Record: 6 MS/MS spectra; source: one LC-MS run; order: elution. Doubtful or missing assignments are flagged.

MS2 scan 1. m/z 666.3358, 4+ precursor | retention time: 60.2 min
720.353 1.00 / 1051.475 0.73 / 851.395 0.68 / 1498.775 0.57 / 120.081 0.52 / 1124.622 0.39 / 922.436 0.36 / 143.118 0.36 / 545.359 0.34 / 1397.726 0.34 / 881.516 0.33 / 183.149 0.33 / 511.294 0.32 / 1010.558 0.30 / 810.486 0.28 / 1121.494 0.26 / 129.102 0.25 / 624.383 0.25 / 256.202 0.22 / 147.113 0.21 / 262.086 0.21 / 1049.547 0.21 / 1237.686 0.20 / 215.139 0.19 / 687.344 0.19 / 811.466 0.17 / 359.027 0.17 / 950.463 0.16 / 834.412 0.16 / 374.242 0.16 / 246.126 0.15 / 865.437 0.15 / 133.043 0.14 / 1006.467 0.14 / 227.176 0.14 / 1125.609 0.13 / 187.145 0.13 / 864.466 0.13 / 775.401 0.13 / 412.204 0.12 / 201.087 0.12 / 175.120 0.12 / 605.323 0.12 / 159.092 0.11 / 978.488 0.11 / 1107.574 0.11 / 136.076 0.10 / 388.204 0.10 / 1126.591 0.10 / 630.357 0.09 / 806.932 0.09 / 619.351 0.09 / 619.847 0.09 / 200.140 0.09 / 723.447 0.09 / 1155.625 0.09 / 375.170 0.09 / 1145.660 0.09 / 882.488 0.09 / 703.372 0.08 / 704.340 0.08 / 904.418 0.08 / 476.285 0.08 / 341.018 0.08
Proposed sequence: FSK(me)VEDMAELTC(cam)LNEASVLHNLK, probability 0.80; else something unlisted, probability 0.20
Measured neutral mass: 2661.314 Da
Identified fragments: 120.081 [imm F], 129.102 [y1-H2O], 133.043 [imm C(cam)], 147.113 [y1], 187.145 [internal-LT-CO], 201.087 [internal-AE], 215.139 [internal-LT], 262.086 [internal-TC(cam)], 374.242 [y3], 375.170 [internal-LTC(cam)], 476.285 [b4], 511.294 [y4], 605.323 [b5], 619.351 [y11²⁺], 619.847 [y11²⁺ 13C], 624.383 [y5], 720.353 [b6], 723.447 [y6], 810.486 [y7], 851.395 [b7], 881.516 [y8], 904.418 [b8-H2O], 922.436 [b8], 1010.558 [y9], 1051.475 [b9], 1107.574 [y10-NH3], 1124.622 [y10], 1237.686 [y11], 1397.726 [y12], 1498.775 [y13]

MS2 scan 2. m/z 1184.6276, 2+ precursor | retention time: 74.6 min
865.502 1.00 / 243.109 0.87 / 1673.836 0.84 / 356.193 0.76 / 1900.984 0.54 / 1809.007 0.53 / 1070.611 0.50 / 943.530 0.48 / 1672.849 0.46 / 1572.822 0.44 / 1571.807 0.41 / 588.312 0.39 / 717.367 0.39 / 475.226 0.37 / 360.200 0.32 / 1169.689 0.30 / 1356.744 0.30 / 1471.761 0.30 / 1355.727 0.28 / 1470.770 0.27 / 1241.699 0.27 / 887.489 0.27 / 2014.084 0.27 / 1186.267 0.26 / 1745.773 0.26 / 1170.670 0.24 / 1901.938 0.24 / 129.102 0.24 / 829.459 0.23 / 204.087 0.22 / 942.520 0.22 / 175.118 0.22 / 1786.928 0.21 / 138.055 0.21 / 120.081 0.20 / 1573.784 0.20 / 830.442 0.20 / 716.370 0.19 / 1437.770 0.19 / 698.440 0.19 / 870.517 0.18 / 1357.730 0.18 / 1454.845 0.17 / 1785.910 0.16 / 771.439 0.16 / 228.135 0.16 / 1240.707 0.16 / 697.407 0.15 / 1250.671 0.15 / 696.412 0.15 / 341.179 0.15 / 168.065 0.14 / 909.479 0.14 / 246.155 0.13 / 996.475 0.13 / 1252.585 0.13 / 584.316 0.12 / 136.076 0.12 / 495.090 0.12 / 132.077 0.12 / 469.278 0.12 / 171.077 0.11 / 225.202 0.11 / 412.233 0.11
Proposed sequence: NQILNLTTDN(deam)ANILLQIDNAR, probability 0.30; else NQILNLTTDNANILLQ(deam)IDNAR, probability 0.15; else NQILNLTTDNAN(deam)ILLQIDNAR, probability 0.05; else something unlisted, probability 0.50
Positional isomers that this scan does not fully resolve.
Measured neutral mass: 2367.241 Da
Identified fragments (top candidate): 175.118 [y1], 243.109 [b2], 246.155 [y2], 356.193 [b3], 360.200 [y3], 469.278 [b4], 475.226 [y4], 588.312 [y5], 696.412 [b6], 716.370 [y6], 829.459 [y7], 1240.707 [y11], 1355.727 [y12], 1470.770 [y13], 1471.761 [y13 13C], 1571.807 [y14], 1572.822 [y14 13C], 1672.849 [y15]

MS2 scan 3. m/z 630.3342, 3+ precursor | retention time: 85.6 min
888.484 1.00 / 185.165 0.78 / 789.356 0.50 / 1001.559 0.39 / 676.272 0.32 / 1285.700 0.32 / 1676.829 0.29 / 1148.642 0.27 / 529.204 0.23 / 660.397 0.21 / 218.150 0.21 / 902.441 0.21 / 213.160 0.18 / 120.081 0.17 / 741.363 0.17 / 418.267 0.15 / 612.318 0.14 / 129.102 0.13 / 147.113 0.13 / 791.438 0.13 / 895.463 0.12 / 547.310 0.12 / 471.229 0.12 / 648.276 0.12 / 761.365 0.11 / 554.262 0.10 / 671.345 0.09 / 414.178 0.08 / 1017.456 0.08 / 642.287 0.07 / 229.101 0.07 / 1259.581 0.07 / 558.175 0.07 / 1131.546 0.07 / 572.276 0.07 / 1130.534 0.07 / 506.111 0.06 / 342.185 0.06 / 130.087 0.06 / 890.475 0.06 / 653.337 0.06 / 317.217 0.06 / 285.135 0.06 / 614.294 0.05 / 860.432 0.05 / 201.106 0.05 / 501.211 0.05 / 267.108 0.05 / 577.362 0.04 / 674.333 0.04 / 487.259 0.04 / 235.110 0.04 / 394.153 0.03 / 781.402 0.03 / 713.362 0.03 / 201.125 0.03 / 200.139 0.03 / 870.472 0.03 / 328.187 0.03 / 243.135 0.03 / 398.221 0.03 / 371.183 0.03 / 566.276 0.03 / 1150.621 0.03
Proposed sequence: VLDFEHFLPMLQ(deam)TVAK, probability 0.99
Mass error: +0.2 ppm
Taxon: Homo sapiens
Measured neutral mass: 1887.981 Da
Identified fragments: 120.081 [imm F], 129.102 [y1-H2O], 130.087 [y1-NH3], 147.113 [y1], 185.165 [a2], 200.139 [y2-H2O], 201.106 [internal-PM-CO], 201.125 [y2-NH3], 213.160 [b2], 218.150 [y2], 229.101 [internal-PM], 243.135 [internal-LQ(deam)], 267.108 [internal-EH], 285.135 [internal-HF], 317.217 [y3], 328.187 [b3], 342.185 [internal-LPM], 371.183 [b6²⁺], 398.221 [internal-HFL], 414.178 [internal-FEH], 418.267 [y4], 471.229 [internal-PMLQ(deam)], 529.204 [internal-DFEH], 547.310 [y5], 572.276 [internal-PMLQ(deam)T], 660.397 [y6], 671.345 [internal-PMLQ(deam)TV], 713.362 [a6], 741.363 [b6], 781.402 [y13²⁺], 791.438 [y7], 870.472 [y8-H2O], 888.484 [y8], 895.463 [y15²⁺], 1148.642 [y10], 1285.700 [y11], 1676.829 [y14]

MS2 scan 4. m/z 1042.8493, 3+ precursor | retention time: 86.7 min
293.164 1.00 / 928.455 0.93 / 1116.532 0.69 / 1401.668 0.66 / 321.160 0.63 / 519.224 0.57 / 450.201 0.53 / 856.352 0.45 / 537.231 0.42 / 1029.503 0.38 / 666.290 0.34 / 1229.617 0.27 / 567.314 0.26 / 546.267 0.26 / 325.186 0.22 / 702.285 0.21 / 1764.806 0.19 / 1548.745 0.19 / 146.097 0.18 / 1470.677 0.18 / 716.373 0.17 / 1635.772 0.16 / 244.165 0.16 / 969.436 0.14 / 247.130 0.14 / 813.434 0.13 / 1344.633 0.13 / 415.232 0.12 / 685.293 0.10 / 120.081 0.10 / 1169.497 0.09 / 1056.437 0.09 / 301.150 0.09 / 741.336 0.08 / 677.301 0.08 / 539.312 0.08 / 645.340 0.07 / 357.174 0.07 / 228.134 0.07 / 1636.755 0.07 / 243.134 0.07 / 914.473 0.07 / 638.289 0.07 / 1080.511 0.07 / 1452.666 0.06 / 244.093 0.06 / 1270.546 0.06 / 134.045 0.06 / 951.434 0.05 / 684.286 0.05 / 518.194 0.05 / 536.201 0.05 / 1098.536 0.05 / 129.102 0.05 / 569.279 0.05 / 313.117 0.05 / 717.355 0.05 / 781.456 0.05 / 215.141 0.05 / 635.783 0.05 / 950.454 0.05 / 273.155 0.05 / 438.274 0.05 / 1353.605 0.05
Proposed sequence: SGGVC(cam)GPSPPC(cam)ITTVSVNESLLTPLNLEID, probability 0.90
Mass error: +0.0 ppm
Measured neutral mass: 3125.526 Da
Identified fragments: 134.045 [y1], 247.130 [y2], 273.155 [a4], 301.150 [b4], 518.194 [b6], 684.286 [b8-H2O], 702.285 [b8], 716.373 [y6], 813.434 [y7], 914.473 [y8], 1056.437 [b11], 1169.497 [b12], 1270.546 [b13], 1353.605 [b14-H2O], 1452.666 [b15-H2O], 1470.677 [b15]

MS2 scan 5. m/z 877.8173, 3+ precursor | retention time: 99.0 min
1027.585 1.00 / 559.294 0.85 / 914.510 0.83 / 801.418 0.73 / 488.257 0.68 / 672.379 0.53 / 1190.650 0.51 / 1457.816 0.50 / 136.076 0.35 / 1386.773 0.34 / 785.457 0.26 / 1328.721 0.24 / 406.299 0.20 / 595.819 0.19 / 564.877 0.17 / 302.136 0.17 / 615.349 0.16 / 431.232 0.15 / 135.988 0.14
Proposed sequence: APVYLAAVLEYLTAEILELAGNAAR, probability 0.90
Mass error: -0.7 ppm
Measured neutral mass: 2630.430 Da
Identified fragments: 136.076 [imm Y], 302.136 [internal-TAE], 431.232 [b4], 488.257 [y5], 559.294 [y6], 615.349 [b6], 672.379 [y7], 785.457 [b8], 801.418 [y8], 914.510 [y9], 1027.585 [b10], 1190.650 [b11], 1328.721 [y13], 1386.773 [b13-H2O], 1457.816 [b14-H2O]

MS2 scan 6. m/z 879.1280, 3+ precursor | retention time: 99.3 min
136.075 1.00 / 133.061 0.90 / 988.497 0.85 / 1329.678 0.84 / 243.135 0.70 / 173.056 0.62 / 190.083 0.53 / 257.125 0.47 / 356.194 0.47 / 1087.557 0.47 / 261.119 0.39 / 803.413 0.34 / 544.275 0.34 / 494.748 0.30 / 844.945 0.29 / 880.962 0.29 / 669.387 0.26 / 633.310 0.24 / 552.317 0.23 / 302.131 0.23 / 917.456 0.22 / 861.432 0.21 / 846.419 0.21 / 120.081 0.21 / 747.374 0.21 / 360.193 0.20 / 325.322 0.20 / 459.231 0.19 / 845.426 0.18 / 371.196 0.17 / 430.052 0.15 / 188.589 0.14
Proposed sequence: VGAGAPVYMAAVLEYLTAEILELAGN, probability 0.90
Mass error: +0.3 ppm
Measured neutral mass: 2634.362 Da
Identified fragments: 133.061 [y1], 136.075 [imm Y], 173.056 [y2-NH3], 190.083 [y2], 243.135 [internal-LE], 257.125 [internal-GAGA], 261.119 [y3], 356.194 [b5], 360.193 [internal-PVY], 371.196 [internal-ELAG], 552.317 [b7], 633.310 [internal-PVYMAA], 846.419 [b9], 917.456 [b10], 988.497 [b11], 1087.557 [b12], 1329.678 [b14]

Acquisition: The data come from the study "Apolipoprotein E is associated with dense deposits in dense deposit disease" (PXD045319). Species of origin: Homo sapiens. Sample conditions: material: laser-microdissected glomeruli (FFPE kidney biopsy). Protein cleavage by trypsin.